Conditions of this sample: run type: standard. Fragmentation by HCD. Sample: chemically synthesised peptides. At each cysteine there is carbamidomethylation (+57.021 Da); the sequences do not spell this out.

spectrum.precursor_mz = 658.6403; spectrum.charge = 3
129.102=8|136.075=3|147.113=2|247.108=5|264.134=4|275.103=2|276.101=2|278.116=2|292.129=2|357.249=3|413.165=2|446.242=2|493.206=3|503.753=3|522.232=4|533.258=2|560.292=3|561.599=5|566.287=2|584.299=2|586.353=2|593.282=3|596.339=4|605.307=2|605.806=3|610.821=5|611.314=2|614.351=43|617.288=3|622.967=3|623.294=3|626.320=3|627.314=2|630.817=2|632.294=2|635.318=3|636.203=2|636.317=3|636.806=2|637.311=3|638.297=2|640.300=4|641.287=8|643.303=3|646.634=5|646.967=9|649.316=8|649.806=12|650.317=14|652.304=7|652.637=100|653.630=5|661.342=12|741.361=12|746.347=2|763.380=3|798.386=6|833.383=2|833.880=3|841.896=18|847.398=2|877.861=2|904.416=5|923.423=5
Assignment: QYSNCTTIDKQICTNK [high]
PTMs: only the fixed ones | Chemical formula: C80H132N24O30S2 | Monoisotopic mass: 1972.8983 Da | Error: +0.4 ppm | Precursor neutral mass: 1972.899 Da
Peak labels: 129.102 (y1-H2O), 136.075 (imm(Y)), 147.113 (y1), 264.134 (a2), 275.103 (b2-NH3), 292.129 (b2), 446.242 (y7++), 493.206 (b4), 503.753 (y8++), 522.232 (y4), 560.292 (y9++), 561.599 (y14+++), 610.821 (y10++), 635.318 (y5), 636.203 (b5-NH3), 652.637 (p-H2O+++), 661.342 (y11++), 741.361 (y12++), 746.347 (y6-NH3), 763.380 (y6), 798.386 (y13++), 833.383 (y14-NH3++), 833.880 (y14-NH3++ isotope), 841.896 (y14++), 923.423 (y15++)